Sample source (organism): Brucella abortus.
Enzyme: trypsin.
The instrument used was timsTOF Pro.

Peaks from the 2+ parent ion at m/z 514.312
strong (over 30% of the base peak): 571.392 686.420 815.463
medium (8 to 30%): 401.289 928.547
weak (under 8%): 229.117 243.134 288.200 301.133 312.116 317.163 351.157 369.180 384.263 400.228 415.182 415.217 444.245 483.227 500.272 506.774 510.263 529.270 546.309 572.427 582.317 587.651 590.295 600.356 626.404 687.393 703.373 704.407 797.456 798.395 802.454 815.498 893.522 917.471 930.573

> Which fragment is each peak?
internal LE: 243.134
y(2): 288.200
y(3)-NH3: 384.263
y(3): 401.289
internal LEDG: 415.182
y(5): 571.392
y(6): 686.420
y(7)-H2O: 797.456
y(7): 815.463
y(8): 928.547

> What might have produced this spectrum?
VLEDGIILR, 99%

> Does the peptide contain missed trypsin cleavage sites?
Zero.

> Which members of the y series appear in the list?
y2, y3, y5, y6, y7 and y8.

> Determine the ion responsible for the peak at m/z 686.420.
That peak, m/z 686.420, is y(6): the last 6 residues (DGIILR), charge 1+.

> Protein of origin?
ATP phosphoribosyltransferase (hisG, Q579Q6), residues 193 to 201.